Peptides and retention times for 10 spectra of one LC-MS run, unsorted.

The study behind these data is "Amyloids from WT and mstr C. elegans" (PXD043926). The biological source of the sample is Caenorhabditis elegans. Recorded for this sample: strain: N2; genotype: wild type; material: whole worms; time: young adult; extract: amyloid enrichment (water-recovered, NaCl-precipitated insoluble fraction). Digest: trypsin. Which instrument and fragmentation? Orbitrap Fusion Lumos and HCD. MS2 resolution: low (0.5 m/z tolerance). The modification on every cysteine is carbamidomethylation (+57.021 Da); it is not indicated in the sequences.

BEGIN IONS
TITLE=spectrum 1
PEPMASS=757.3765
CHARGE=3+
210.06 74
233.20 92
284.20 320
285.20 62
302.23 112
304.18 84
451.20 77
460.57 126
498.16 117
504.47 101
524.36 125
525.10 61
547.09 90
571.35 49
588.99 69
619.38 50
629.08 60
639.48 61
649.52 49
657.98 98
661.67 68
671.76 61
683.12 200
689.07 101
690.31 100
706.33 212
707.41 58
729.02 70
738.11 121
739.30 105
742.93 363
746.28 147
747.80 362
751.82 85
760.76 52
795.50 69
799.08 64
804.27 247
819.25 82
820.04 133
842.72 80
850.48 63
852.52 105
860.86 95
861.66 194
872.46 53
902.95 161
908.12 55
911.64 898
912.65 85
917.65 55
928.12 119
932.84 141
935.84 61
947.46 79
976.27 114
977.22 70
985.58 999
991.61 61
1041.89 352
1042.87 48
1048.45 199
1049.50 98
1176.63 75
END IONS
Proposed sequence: TSLFTNLESTKTQLSDAEER (prob. 99%)
Labelled peaks: 304.18 -> y2+, 504.47 -> y4+, 619.38 -> y5+, 706.33 -> y6+, 819.25 -> y7+, 947.46 -> y8+, 1048.45 -> y9+, 1176.63 -> y10+, 588.99 -> y10++, 639.48 -> y11++, 683.12 -> y12++, 747.80 -> y13++, 804.27 -> y14++, 860.86 -> y15++, 911.64 -> y16++, 1041.89 -> y18++, 302.23 -> b3+, 284.20 -> b3-H2O+, 707.41 -> y6+ M+1, 1049.50 -> y9+ M+1
Recorded at 27.3 min

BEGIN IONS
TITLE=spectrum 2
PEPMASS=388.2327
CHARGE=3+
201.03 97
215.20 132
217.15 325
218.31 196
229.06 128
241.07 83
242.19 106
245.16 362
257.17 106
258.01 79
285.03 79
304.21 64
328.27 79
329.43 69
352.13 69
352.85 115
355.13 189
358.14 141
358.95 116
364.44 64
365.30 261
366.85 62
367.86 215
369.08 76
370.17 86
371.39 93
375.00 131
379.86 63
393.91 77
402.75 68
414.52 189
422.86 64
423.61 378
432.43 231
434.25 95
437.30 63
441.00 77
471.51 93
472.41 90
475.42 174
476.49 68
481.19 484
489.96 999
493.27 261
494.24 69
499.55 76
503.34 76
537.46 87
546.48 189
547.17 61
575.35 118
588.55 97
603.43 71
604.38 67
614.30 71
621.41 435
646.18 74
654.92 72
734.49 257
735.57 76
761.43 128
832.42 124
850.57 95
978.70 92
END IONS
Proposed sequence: AIDEIKKFAK (prob. 99%)
Labelled peaks: 365.30 -> y3+, 493.27 -> y4+, 621.41 -> y5+, 734.49 -> y6+, 367.86 -> y6++, 432.43 -> y7++, 978.70 -> y8+, 489.96 -> y8++, 546.48 -> y9++, 537.46 -> y9-H2O++, 494.24 -> y4+ M+1, 735.57 -> y6+ M+1
Recorded at 16.5 min

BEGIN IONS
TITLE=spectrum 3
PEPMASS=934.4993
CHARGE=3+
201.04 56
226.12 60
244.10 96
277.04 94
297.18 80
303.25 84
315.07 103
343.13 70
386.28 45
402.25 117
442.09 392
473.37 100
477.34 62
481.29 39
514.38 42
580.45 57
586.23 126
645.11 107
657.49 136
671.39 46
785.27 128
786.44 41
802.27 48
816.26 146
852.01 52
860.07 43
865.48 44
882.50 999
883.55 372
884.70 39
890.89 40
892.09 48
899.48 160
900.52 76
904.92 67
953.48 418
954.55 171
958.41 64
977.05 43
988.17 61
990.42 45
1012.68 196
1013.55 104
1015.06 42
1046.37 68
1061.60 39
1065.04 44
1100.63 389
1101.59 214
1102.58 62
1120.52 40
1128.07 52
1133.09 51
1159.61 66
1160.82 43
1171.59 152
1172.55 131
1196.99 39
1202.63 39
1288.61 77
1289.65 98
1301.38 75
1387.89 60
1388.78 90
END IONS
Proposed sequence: SGLKIGDIDIFEVNEAFAPQALAVQR (prob. 99%)
Labelled peaks: 303.25 -> y2+, 402.25 -> y3+, 473.37 -> y4+, 586.23 -> y5+, 657.49 -> y6+, 785.27 -> y7+, 882.50 -> y8+, 442.09 -> y8++, 953.48 -> y9+, 477.34 -> y9++, 1100.63 -> y10+, 1171.59 -> y11+, 386.28 -> b4+, 671.39 -> b7+, 899.48 -> b9+, 1012.68 -> b10+, 1159.61 -> b11+, 580.45 -> b11++, 1288.61 -> b12+, 645.11 -> b12++, 1387.89 -> b13+, 816.26 -> b15++, 865.48 -> y8-NH3+, 481.29 -> b5-H2O+, 786.44 -> y7+ M+1, 883.55 -> y8+ M+1, 900.52 -> b9+ M+1, 954.55 -> y9+ M+1, 1013.55 -> b10+ M+1, 1101.59 -> y10+ M+1, 1172.55 -> y11+ M+1
Recorded at 52.4 min

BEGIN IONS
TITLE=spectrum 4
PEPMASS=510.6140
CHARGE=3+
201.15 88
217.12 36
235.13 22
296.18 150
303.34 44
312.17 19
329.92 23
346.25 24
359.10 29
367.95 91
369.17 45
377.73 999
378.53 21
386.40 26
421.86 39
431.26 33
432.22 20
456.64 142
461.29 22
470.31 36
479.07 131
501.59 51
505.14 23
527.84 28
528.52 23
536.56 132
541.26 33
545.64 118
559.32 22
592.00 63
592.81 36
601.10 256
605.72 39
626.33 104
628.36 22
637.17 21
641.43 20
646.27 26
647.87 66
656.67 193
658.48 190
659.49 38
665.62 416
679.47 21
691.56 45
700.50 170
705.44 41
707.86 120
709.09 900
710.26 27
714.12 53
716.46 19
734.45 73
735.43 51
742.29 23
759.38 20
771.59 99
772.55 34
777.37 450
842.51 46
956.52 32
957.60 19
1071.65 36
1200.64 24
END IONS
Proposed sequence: LSEEDNAILNKKR (prob. 99%)
Labelled peaks: 303.34 -> y2+, 658.48 -> y5+, 771.59 -> y6+, 386.40 -> y6++, 842.51 -> y7+, 421.86 -> y7++, 479.07 -> y8++, 1071.65 -> y9+, 536.56 -> y9++, 1200.64 -> y10+, 601.10 -> y10++, 665.62 -> y11++, 709.09 -> y12++, 201.15 -> b2+, 759.38 -> b7+, 641.43 -> y5-NH3+, 656.67 -> y11-H2O++, 312.17 -> b3-H2O+, 742.29 -> b7-NH3+, 541.26 -> b10-H2O++, 659.49 -> y5+ M+1, 772.55 -> y6+ M+1
Recorded at 14.7 min

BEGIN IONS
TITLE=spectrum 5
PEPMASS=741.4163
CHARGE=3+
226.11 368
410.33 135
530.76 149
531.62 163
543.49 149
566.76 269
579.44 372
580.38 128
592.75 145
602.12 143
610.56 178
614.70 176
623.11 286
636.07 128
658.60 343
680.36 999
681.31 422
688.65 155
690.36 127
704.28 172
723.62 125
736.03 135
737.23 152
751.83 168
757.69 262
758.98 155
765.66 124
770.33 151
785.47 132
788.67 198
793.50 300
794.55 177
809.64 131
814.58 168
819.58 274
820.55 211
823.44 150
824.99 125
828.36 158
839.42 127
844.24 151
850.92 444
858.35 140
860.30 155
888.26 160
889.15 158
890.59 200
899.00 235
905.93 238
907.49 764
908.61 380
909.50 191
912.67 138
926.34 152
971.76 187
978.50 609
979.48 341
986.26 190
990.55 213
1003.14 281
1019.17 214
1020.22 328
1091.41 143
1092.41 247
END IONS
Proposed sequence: (ac)-AAPKLGFFEKIANLTGALYR (prob. 99%)
Labelled peaks: 226.11 -> y3++, 579.44 -> y5+, 680.36 -> y6+, 793.50 -> y7+, 907.49 -> y8+, 978.50 -> y9+, 610.56 -> y11++, 410.33 -> b4+, 566.76 -> b10++, 658.60 -> b12++, 850.92 -> b16++ or y15++, 681.31 -> y6+ M+1, 794.55 -> y7+ M+1, 908.61 -> y8+ M+1, 979.48 -> y9+ M+1
Recorded at 49.7 min

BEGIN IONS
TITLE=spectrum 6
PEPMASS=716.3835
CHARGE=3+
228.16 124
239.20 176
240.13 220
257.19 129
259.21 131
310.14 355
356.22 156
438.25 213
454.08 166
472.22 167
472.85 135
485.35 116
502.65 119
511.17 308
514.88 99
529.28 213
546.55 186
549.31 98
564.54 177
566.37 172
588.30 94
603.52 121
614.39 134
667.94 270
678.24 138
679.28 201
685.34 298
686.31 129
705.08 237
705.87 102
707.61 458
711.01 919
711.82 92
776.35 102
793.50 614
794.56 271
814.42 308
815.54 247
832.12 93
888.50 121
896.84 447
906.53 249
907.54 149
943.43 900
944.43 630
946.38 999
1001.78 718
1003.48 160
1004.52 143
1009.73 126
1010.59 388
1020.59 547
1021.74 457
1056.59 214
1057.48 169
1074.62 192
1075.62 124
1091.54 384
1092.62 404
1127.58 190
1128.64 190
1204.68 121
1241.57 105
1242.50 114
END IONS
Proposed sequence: KQVEEAEELANLNLQKYK (prob. 99%)
Labelled peaks: 310.14 -> y2+, 438.25 -> y3+, 566.37 -> y4+, 679.28 -> y5+, 793.50 -> y6+, 906.53 -> y7+, 1020.59 -> y8+, 1091.54 -> y9+, 546.55 -> y9++, 1204.68 -> y10+, 832.12 -> y14++, 896.84 -> y15++, 946.38 -> y16++, 257.19 -> b2+, 356.22 -> b3+, 485.35 -> b4+, 614.39 -> b5+, 685.34 -> b6+, 814.42 -> b7+, 943.43 -> b8+, 472.22 -> b8++, 1056.59 -> b9+, 1127.58 -> b10+, 564.54 -> b10++, 1241.57 -> b11+, 549.31 -> y4-NH3+, 888.50 -> y7-H2O+, 1074.62 -> y9-NH3+, 239.20 -> b2-H2O+, 240.13 -> b2-NH3+, 686.31 -> b6+ M+1, 794.56 -> y6+ M+1, 907.54 -> y7+ M+1, 944.43 -> b8+ M+1, 1057.48 -> b9+ M+1, 1075.62 -> y9-NH3+ M+1
Recorded at 23.8 min

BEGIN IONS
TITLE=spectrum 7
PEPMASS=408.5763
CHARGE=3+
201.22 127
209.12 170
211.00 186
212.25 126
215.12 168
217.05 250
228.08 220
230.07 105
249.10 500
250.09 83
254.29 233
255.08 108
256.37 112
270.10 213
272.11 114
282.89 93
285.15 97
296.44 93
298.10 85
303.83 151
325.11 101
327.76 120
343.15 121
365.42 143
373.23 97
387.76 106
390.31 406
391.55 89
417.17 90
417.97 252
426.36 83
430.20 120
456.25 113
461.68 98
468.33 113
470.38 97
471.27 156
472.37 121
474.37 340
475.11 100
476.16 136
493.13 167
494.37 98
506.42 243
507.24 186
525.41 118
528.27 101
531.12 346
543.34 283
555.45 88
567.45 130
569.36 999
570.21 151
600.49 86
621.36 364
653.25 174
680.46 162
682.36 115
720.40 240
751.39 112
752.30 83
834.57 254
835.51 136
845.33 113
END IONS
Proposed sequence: YLINVKQFAK (prob. 99%)
Labelled peaks: 493.13 -> y4+, 621.36 -> y5+, 720.40 -> y6+, 834.57 -> y7+, 417.97 -> y7++, 474.37 -> y8++, 531.12 -> y9++, 390.31 -> b3+, 430.20 -> b7++, 249.10 -> a2+, 835.51 -> y7+ M+1
Recorded at 24.0 min

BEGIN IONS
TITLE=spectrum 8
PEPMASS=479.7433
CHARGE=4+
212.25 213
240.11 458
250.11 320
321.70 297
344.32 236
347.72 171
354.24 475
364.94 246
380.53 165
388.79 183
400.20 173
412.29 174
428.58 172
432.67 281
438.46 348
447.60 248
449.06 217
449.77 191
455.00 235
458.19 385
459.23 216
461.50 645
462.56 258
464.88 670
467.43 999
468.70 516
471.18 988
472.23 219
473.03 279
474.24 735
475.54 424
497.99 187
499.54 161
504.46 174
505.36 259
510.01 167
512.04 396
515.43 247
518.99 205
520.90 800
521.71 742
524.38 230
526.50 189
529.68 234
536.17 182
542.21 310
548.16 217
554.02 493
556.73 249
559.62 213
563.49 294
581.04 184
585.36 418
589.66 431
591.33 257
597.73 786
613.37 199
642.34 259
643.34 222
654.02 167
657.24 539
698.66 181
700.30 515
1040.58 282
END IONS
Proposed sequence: (pyro)-QQNYSSGKPSTIHTKEK (prob. 99%)
Labelled peaks: 505.36 -> y4+, 642.34 -> y5+, 321.70 -> y5++, 1040.58 -> y9+, 520.90 -> y9++, 347.72 -> y9+++, 613.37 -> y11++, 657.24 -> y12++, 700.30 -> y13++, 467.43 -> y13+++, 240.11 -> b2+, 354.24 -> b3+, 212.25 -> a2+, 438.46 -> y12+++ or b8++, 475.54 -> prec-H2O++++
Recorded at 11.9 min

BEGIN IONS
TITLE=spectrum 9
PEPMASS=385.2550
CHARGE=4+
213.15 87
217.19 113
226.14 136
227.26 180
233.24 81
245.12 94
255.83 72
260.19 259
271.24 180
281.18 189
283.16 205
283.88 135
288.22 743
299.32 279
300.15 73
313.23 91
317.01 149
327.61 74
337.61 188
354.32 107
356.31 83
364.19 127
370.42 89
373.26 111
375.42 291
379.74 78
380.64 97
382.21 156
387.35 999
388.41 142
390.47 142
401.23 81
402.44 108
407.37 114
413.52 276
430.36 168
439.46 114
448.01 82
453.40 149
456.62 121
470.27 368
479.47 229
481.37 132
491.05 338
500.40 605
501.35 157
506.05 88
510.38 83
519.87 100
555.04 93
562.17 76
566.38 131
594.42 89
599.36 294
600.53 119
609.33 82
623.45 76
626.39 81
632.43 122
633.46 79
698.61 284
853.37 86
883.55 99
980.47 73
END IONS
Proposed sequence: GKIMKPGKVVLVLR (prob. 99%)
Labelled peaks: 288.22 -> y2+, 387.35 -> y3+, 500.40 -> y4+, 599.36 -> y5+, 698.61 -> y6+, 491.05 -> y9++, 327.61 -> y9+++, 555.04 -> y10++, 299.32 -> b3+, 430.36 -> b4+, 470.27 -> b9++, 519.87 -> b10++, 271.24 -> a3+ or y2-NH3+, 281.18 -> b3-H2O+ or b8+++, 388.41 -> y3+ M+1, 501.35 -> y4+ M+1, 600.53 -> y5+ M+1
Recorded at 17.6 min

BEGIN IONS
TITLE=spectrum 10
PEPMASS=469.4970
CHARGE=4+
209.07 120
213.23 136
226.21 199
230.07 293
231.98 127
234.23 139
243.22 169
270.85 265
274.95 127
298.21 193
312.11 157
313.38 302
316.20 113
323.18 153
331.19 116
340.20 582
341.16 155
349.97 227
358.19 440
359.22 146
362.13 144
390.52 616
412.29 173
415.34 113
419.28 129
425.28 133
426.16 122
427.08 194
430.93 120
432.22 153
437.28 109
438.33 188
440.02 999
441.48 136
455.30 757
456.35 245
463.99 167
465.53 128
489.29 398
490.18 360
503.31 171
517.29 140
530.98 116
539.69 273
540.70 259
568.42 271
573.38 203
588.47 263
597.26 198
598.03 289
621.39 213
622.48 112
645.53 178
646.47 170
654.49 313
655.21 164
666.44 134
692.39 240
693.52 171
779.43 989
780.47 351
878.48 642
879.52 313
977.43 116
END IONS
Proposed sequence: NKDPLNDTVVSAMKQSK (prob. 99%)
Labelled peaks: 234.23 -> y2+, 362.13 -> y3+, 621.39 -> y5+, 692.39 -> y6+, 779.43 -> y7+, 878.48 -> y8+, 440.02 -> y8++, 489.29 -> y9++, 597.26 -> y11++, 654.49 -> y12++, 243.22 -> b2+, 358.19 -> b3+, 455.30 -> b4+, 568.42 -> b5+, 340.20 -> b3-H2O+, 359.22 -> b3+ M+1, 456.35 -> b4+ M+1, 622.48 -> y5+ M+1, 780.47 -> y7+ M+1, 879.52 -> y8+ M+1
Recorded at 20.1 min